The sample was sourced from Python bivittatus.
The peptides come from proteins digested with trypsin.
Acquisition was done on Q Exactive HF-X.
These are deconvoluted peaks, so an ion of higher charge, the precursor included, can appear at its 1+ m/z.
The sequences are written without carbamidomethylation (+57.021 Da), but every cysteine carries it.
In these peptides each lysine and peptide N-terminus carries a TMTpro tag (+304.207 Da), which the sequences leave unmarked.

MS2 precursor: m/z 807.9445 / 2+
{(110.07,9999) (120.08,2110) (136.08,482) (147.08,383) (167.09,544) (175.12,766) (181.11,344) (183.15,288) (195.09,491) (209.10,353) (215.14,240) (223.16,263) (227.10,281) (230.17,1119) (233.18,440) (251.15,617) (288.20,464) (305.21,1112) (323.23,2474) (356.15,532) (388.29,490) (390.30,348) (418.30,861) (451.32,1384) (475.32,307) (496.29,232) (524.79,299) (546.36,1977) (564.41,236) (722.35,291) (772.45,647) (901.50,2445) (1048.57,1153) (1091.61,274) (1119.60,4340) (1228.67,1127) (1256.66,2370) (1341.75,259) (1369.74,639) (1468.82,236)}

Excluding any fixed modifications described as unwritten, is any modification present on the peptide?
The answer is no.

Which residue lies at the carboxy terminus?
Glutamine (Q).

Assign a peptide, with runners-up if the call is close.
LGAPEEFAHLVQ (prob. 99%)

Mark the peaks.
Imm-H (110.07), Imm-F (120.08), y1 (147.08), int(AH-CO) (181.11), int(AH) (209.10), int(HL-CO) (223.16), int(PE) (227.10), int(HL) (251.15), intact tag (305.21), int(PEE) (356.15), a1 (390.30), b1 (418.30), b2 (475.32), y4 (496.29), b3 (546.36), b5 (772.45), b6 (901.50), b7 (1048.57), a8 (1091.61), b8 (1119.60), a9 (1228.67), b9 (1256.66), a10 (1341.75), b10 (1369.74), b11 (1468.82)

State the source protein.
3-hydroxyacyl-CoA dehydrogenase type-2 (HSD17B10, A0A9F2KV53), residues 227 to 238.

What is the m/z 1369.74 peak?
The signal at m/z 1369.74 corresponds to b10, namely the first 10 residues (LGAPEEFAHL), charge 1+.